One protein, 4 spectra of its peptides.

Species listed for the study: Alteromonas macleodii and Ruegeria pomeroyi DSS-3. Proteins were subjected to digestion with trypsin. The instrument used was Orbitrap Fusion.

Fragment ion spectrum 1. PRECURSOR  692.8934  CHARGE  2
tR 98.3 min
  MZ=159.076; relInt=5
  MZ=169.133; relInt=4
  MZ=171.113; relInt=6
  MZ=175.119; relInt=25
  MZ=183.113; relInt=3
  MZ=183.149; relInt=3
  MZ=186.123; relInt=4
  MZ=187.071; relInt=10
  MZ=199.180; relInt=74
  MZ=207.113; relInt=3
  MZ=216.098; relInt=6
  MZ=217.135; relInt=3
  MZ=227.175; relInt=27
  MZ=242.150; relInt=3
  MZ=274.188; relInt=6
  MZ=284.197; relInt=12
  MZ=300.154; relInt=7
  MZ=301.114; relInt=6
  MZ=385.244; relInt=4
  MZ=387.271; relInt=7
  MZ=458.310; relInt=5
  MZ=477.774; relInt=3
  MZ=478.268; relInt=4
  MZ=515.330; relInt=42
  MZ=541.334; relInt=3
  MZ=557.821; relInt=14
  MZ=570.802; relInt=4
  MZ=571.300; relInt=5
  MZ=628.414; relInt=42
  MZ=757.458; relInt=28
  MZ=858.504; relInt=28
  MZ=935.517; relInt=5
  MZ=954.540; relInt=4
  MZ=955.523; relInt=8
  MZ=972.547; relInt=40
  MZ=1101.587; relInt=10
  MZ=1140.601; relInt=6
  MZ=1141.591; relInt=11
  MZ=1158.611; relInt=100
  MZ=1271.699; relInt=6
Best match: LLGENTELGALVR [0.99]
Ions assigned: 159.08: int GE-28 | 171.11: int LG | 175.12: y1 | 187.07: int GE | 199.18: a2 | 216.10: int NT | 227.18: b2 | 242.15: int LGA | 274.19: y2 | 284.20: b3 | 300.15: int LGE | 301.11: int GEN | 387.27: y3 | 458.31: y4 | 477.77: y9-18^2 | 478.27: y9-17^2 | 515.33: y5 | 570.80: y11-18^2 | 571.30: y11-17^2 | 628.41: y6 | 757.46: y7 | 858.50: y8 | 954.54: y9-18 | 955.52: y9-17 | 972.55: y9 | 1101.59: y10 | 1140.60: y11-18 | 1141.59: y11-17 | 1158.61: y11 | 1271.70: y12

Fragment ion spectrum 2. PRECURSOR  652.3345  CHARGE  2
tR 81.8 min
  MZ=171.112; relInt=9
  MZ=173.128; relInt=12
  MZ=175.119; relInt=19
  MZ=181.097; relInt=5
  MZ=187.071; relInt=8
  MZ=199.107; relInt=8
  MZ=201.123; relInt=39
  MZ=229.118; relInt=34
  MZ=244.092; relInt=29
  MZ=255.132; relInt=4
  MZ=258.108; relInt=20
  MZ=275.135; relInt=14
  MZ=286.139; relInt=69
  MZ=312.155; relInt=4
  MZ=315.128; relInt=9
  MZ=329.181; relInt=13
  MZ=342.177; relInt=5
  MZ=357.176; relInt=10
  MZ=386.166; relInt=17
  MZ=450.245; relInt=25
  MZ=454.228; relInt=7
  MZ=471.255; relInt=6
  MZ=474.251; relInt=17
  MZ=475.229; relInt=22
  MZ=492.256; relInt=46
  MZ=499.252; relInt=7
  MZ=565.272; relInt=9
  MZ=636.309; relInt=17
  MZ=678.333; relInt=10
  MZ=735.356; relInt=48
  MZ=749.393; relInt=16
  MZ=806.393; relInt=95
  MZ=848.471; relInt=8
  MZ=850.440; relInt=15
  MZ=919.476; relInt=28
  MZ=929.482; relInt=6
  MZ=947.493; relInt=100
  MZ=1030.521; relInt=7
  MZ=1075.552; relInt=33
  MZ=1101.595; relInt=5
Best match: VEGAPTLADFQR [0.99]
Ions assigned: 171.11: int PT-28 | 175.12: y1 | 181.10: int PT-18 | 187.07: int EG | 199.11: int PT | 201.12: a2 | 229.12: b2 | 286.14: b3 | 329.18: a4 | 357.18: b4 | 450.25: y3 | 454.23: b5 | 474.25: y8^2 | 565.27: y4 | 636.31: y5 | 749.39: y6 | 850.44: y7 | 929.48: y8-18 | 947.49: y8 | 1075.55: y10
Likely interfering peptide: AADQIAGWPGYR (2+, m/z 652.82): 258.11: b3 | 386.17: b4 | 492.26: y4 | 499.25: b5 | 678.33: y5 | 735.36: y6 | 806.39: y7 | 919.48: y8

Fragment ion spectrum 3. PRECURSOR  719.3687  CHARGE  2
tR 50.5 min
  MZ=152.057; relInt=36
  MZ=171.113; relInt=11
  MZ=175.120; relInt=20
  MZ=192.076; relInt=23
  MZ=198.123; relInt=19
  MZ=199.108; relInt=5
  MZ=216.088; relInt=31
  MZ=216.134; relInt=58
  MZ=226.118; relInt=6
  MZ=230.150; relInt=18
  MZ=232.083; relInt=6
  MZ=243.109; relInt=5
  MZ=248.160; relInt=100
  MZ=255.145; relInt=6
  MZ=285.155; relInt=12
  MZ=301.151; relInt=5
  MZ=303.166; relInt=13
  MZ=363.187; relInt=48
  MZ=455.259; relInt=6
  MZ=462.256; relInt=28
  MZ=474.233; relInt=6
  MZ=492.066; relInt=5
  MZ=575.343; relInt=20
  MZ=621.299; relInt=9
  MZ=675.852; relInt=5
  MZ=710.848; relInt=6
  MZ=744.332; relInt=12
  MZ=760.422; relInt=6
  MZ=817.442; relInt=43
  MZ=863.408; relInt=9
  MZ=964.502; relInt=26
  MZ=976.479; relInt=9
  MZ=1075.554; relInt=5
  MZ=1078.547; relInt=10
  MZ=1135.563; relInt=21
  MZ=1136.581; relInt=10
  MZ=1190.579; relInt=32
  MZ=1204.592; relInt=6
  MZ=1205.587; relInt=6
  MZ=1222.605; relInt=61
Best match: SKSGNFGGQLVDTK [0.99]
Ions assigned: 198.12: b2-18 | 199.11: b2-17 | 216.13: b2 | 230.15: y2-18 | 243.11: int GGQ | 248.16: y2 | 285.16: b3-18 | 303.17: b3 | 363.19: y3 | 462.26: y4 | 474.23: b5 | 575.34: y5 | 621.30: b6 | 675.85: y13^2 | 760.42: y7 | 817.44: y8 | 863.41: b9 | 964.50: y9 | 976.48: b10 | 1075.55: b11 | 1078.55: y10 | 1190.58: b12 | 1204.59: y12-18 | 1205.59: y12-17 | 1222.61: y12

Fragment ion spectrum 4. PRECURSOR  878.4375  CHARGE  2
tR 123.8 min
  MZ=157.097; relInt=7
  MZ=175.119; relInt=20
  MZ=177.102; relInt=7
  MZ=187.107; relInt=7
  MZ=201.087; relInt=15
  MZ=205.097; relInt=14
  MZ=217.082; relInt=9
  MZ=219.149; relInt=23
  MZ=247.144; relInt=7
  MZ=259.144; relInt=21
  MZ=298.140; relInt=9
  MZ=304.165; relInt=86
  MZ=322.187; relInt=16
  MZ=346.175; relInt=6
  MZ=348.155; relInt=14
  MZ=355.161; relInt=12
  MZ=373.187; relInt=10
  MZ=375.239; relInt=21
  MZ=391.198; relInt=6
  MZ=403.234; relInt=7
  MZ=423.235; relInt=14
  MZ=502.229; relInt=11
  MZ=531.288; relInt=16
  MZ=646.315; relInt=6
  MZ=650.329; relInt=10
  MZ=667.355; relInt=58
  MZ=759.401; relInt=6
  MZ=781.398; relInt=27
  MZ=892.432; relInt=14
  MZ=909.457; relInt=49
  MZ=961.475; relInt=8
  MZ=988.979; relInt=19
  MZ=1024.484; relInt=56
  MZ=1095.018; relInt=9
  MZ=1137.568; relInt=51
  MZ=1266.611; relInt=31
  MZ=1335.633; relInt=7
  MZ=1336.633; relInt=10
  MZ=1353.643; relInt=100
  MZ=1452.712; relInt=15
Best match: VGFVSELDQNPFTFR [0.99]
Ions assigned: 157.10: b2 | 175.12: y1 | 177.10: int GF-28 | 187.11: int VS | 205.10: int GF | 217.08: int SE | 219.15: int FV-28 | 247.14: int FV | 304.17: b3 | 322.19: y2 | 346.18: int PFT | 375.24: a4 | 391.20: int GFVS | 403.23: b4 | 423.24: y3 | 650.33: y5-17 | 667.36: y5 | 781.40: y6 | 892.43: y7-17 | 909.46: y7 | 1024.48: y8 | 1137.57: y9 | 1266.61: y10 | 1335.63: y11-18 | 1336.63: y11-18 M+1 | 1353.64: y11 | 1452.71: y12
Likely interfering peptide: EAFVPDPQRDVAYADAMIDLGEGR (3+, m/z 879.09): 201.09: b2 | 348.16: b3 | 531.29: y5 | 646.32: y6 | 759.40: y7 | 961.48: y9

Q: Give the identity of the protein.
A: Cytochrome c domain-containing protein (SPOA0039, Q5LLJ8, Ruegeria pomeroyi).

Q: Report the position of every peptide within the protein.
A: VEGAPTLADFQR (161-172), LLGENTELGALVR (298-310), SKSGNFGGQLVDTK (427-440), VGFVSELDQNPFTFR (586-600).

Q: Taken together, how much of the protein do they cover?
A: 8% of the protein: 54 of 639 residues.